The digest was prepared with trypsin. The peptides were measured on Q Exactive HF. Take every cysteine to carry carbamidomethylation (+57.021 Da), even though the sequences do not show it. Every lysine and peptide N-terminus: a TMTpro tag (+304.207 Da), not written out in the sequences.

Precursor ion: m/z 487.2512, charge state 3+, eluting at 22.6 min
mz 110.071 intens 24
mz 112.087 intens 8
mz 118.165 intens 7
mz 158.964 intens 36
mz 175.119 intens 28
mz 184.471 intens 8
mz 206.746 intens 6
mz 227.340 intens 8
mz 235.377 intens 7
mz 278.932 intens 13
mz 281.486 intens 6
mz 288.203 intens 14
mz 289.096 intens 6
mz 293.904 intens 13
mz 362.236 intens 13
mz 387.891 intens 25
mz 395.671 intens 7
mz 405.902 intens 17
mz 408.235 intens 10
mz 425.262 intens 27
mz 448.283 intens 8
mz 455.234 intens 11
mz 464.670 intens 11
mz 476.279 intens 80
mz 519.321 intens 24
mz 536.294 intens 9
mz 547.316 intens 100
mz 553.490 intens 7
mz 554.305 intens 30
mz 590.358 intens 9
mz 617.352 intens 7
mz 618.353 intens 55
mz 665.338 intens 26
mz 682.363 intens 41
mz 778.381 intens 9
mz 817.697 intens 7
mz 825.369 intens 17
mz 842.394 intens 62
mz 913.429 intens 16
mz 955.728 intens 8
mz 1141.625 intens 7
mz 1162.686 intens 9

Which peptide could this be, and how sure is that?
GNAACQEHLR
Reliability: 0.99

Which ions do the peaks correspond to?
ion	m/z
b3	547.316
b2	476.279
y6	842.394
b4	618.353
y5	682.363
y4	554.305
y1	175.119
y3	425.262
y5-NH3	665.338
immonium H	110.071
a3	519.321
y6-NH3	825.369
y7	913.429
y2	288.203
b1	362.236
y3-NH3	408.235
a4	590.358
y4-H2O	536.294
b5	778.381
immonium R-NH3	112.087
a2	448.283
CQ internal	289.096